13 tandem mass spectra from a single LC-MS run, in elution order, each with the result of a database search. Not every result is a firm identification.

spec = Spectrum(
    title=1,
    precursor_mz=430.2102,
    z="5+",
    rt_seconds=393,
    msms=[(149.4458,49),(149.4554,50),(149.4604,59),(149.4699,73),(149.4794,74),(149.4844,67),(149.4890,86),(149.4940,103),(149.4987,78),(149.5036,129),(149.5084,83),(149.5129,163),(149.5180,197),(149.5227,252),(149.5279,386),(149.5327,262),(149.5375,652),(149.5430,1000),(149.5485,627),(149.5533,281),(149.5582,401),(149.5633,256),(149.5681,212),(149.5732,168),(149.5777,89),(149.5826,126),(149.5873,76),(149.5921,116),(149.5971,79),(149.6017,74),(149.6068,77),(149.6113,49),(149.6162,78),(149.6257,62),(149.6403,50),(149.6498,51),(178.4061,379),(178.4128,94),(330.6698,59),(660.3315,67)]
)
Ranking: unidentified
Observed mass: 2146.015 Da

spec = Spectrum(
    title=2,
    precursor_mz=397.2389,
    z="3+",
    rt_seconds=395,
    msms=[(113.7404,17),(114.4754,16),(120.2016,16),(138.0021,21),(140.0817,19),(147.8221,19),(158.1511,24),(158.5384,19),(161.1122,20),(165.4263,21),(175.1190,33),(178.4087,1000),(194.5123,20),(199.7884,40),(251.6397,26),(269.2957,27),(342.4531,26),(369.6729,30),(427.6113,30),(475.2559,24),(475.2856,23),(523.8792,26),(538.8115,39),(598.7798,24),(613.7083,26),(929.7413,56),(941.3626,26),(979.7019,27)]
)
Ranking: none found
Observed mass: 1188.695 Da

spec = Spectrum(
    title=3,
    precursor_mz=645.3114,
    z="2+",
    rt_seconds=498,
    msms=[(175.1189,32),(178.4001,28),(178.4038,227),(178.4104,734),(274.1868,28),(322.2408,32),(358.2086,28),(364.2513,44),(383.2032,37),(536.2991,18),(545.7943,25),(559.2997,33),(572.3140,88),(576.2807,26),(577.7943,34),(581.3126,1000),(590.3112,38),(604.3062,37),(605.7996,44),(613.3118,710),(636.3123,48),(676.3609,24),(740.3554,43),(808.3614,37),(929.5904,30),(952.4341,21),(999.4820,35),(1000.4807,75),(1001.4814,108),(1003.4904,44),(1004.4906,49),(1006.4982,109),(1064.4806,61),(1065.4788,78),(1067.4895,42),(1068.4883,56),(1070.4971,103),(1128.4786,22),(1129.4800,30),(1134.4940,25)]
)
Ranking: no confident match
Observed mass: 1288.608 Da

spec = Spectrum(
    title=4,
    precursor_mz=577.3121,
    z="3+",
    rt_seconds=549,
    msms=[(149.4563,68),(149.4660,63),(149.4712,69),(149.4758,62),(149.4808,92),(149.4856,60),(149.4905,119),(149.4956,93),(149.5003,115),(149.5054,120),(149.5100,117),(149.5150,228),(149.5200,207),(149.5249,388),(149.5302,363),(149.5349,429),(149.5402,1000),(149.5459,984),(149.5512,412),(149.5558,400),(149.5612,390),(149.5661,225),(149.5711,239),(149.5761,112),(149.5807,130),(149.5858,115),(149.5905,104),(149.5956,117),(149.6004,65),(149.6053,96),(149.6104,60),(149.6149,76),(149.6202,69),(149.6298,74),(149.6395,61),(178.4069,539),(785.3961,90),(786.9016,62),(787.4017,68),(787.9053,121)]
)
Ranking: {"[+304.2071]-DRDETPSSSK[+304.2071]": 0.60}
Observed mass: 1728.914 Da
Marked peaks: nothing assigned

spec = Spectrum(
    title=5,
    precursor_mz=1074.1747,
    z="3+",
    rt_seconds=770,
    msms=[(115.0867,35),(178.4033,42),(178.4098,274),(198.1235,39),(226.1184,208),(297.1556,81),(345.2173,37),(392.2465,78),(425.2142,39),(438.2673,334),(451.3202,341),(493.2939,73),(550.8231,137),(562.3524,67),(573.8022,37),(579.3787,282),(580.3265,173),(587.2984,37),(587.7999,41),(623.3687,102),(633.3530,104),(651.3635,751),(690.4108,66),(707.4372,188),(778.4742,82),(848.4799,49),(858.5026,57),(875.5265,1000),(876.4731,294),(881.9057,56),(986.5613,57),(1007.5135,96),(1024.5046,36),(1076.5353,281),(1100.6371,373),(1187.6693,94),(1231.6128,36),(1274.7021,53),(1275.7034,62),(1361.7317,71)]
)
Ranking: unidentified
Observed mass: 3219.502 Da

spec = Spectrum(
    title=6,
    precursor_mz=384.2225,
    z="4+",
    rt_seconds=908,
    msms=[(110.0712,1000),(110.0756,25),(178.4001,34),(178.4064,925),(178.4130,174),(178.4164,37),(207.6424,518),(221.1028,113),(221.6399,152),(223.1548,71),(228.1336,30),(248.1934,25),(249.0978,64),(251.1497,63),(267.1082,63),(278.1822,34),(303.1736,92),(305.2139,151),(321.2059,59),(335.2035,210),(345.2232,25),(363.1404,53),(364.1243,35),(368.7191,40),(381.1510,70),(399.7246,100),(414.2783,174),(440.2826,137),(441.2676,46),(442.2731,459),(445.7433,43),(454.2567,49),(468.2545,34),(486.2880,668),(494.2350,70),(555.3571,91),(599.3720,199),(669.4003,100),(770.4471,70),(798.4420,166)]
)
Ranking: no peptide assigned
Observed mass: 1532.861 Da

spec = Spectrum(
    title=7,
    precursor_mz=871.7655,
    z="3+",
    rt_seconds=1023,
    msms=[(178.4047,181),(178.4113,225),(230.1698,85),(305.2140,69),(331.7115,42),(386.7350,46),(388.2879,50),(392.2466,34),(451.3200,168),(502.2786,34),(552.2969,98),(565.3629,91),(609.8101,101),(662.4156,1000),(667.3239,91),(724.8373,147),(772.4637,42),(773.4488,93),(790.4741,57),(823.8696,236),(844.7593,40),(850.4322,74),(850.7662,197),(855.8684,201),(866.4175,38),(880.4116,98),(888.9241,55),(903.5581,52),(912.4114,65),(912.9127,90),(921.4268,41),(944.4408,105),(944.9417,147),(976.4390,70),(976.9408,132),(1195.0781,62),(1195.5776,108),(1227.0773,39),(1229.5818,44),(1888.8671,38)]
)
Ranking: unknown
Observed mass: 2612.275 Da

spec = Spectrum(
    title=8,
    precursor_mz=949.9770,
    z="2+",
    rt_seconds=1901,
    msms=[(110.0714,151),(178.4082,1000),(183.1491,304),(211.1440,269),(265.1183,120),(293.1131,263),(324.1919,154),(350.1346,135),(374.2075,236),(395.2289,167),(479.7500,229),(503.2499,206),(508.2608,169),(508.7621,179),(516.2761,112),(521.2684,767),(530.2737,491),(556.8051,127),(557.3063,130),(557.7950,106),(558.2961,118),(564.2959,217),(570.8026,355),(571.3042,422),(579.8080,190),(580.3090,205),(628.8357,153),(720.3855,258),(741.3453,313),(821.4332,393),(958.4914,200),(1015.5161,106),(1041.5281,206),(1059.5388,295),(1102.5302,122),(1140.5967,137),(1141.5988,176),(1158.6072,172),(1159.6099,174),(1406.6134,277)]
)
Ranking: unknown
Observed mass: 1897.939 Da

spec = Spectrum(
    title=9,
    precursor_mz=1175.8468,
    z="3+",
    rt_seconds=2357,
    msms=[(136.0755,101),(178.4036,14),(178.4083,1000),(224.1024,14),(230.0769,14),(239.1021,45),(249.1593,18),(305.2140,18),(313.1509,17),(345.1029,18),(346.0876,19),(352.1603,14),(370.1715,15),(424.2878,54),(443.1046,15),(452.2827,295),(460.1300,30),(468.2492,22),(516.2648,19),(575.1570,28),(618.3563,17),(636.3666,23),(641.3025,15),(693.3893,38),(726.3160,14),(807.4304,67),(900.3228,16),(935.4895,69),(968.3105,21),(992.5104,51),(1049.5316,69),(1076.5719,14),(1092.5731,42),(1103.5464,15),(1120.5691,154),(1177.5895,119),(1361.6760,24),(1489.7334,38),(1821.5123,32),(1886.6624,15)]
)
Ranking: unidentified
Observed mass: 3524.519 Da

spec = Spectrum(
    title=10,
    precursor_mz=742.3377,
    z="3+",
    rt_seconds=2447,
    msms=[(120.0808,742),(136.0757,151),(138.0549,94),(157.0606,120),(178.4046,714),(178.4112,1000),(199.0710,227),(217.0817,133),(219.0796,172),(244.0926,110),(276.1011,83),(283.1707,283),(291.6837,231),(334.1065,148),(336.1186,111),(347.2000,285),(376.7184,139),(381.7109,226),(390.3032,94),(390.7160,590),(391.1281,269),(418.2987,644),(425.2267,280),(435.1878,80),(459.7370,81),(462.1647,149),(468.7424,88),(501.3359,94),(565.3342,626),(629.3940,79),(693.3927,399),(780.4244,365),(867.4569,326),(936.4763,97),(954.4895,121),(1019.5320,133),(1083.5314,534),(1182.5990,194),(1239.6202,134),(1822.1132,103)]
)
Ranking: no peptide assigned
Observed mass: 2223.991 Da

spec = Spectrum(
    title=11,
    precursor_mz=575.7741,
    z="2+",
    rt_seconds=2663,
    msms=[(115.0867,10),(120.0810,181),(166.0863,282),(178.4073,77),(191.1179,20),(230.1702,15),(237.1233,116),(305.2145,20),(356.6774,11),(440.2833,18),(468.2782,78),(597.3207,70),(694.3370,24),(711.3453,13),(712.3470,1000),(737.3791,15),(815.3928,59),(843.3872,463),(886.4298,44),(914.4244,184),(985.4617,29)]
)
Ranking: none found
Observed mass: 1149.534 Da

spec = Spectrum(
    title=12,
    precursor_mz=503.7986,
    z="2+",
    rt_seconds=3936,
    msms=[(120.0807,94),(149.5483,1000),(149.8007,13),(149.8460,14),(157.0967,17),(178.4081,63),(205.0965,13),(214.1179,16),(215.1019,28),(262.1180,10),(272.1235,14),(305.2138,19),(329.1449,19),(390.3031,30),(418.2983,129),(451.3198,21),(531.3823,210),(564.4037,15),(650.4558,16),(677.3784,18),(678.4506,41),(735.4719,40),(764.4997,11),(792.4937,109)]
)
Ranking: no confident match
Observed mass: 1005.583 Da

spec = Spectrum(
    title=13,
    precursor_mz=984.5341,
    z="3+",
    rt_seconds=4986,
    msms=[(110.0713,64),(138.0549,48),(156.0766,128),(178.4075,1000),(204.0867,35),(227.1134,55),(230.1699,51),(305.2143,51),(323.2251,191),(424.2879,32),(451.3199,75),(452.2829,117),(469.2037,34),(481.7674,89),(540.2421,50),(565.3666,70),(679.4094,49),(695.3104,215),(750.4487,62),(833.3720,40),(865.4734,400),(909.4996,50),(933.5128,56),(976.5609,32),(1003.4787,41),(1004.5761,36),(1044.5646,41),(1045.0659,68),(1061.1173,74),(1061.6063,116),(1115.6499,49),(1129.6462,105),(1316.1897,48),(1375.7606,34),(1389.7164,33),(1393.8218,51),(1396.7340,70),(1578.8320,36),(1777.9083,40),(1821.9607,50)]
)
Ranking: {"[+304.2071]-ELPAFAAIGIC[+57.0215]C[+57.0215]GLLGAVFVYLHR": 0.50, "[+304.2071]-PEDHTSILHFDK[+304.2071]NETQK[+304.2071]": 0.15}
The evidence is split between these peptides.
Observed mass: 2950.580 Da
Marked peaks, assuming the first: 110.07 -> imm. H; 305.21 -> intact tag; 933.51 -> y(7); 1004.58 -> b(7); 1044.56 -> y(9)-NH3; 1061.61 -> y(9); 1777.91 -> b(14)

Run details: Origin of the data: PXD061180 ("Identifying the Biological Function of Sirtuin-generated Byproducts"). organism=Homo sapiens. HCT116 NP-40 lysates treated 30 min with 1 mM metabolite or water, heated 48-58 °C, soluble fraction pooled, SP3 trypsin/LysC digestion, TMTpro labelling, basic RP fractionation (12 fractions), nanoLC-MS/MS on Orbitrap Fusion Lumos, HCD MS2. Experimental condition: strain: HCT116; material: cell lysate; extract: soluble fraction after 48-58 °C heat gradient; multiplexed treatments: water control, O-acetyl-ADP-ribose, ADP-ribose, nicotinamide, NAD, AMP (1 mM each). Digested with trypsin. Instrument and fragmentation method: Orbitrap Fusion Lumos, HCD.